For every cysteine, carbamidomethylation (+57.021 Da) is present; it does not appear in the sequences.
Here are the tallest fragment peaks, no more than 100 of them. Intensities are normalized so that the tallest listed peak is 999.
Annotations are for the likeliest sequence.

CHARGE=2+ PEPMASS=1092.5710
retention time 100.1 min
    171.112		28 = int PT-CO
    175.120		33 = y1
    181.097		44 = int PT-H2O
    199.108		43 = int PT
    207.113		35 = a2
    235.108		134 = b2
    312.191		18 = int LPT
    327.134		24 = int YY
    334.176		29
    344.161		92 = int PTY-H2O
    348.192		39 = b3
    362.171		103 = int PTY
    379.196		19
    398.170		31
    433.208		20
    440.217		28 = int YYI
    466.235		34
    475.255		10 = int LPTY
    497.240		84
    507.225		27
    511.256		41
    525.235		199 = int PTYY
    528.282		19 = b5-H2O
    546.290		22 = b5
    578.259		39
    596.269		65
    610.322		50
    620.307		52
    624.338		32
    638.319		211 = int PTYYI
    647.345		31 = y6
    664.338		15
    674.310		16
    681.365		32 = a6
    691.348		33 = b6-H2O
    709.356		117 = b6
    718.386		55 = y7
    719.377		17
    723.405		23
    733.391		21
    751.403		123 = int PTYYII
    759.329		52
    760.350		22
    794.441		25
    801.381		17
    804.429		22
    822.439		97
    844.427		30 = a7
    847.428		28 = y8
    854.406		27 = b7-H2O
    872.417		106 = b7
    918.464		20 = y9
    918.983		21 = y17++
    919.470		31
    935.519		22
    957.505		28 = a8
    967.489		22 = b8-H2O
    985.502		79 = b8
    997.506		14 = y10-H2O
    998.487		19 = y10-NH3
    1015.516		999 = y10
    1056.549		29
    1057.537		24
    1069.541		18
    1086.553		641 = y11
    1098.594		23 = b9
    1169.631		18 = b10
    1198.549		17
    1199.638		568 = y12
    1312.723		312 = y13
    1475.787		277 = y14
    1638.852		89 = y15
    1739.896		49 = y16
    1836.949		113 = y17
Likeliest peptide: YALPTYYIIAPAEASSNLAR
Conf.: 0.99
PTMs: none
Precursor error: +0.5 ppm
Matched intensity: 83%

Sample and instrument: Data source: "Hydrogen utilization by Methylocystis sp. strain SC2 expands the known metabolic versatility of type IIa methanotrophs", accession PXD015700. Organism: Methylocystis hydrogenophila. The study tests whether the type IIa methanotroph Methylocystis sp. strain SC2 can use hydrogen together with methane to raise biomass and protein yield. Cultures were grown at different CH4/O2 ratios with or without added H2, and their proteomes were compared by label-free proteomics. Protease: trypsin. Instrument for these spectra: Q Exactive.